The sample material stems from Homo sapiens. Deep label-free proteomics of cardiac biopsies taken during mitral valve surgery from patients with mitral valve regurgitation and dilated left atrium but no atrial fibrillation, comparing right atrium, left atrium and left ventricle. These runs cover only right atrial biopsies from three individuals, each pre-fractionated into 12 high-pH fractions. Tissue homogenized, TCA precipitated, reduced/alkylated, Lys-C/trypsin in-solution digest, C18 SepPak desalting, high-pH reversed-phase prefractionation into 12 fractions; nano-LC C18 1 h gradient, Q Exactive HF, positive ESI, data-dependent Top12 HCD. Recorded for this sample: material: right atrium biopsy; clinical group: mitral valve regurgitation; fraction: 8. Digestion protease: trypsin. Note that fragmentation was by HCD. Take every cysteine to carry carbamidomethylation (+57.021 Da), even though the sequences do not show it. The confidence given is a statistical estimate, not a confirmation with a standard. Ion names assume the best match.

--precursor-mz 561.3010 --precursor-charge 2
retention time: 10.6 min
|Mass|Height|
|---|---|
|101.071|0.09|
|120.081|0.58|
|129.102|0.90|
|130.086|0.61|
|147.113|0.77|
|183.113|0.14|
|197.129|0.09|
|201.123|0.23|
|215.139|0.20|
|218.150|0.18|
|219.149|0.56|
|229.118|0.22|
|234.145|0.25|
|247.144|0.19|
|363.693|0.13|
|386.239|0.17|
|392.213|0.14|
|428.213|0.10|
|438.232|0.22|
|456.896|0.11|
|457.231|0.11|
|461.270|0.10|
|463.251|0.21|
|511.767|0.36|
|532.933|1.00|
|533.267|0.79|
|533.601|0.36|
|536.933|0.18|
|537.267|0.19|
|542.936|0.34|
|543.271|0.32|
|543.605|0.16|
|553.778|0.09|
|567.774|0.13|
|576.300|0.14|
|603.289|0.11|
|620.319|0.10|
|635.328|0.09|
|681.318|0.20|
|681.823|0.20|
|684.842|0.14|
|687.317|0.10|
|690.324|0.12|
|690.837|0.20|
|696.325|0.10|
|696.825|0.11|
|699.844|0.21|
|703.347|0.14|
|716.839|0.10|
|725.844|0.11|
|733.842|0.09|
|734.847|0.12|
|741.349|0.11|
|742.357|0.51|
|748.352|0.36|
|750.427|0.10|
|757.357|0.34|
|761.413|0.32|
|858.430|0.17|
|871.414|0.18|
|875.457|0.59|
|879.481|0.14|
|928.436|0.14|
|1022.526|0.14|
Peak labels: y1-H2O (129.102), y1 (147.113), y1-NH3 (130.086), y8 (875.457), immonium F (120.081), a2 (219.149), y9²⁺ (511.767), b7-H2O (757.357), y7 (761.413), y2 (234.145), y8²⁺ (438.232), b2 (247.144), y8-NH3 (858.430), y5 (576.300), y9 (1022.526), y4 (461.270)
Best match: VFNGKDNISK, 0.99
Precursor mass error: -0.2 ppm
Matched intensity: 40%
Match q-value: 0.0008
Source protein: Platelet glycoprotein 4 (CD36, P16671)
Location: 214-223
Taxon: Homo sapiens
Measured neutral mass: 1120.587 Da
Residues whose order the peaks leave open: G4-K5, N7-I8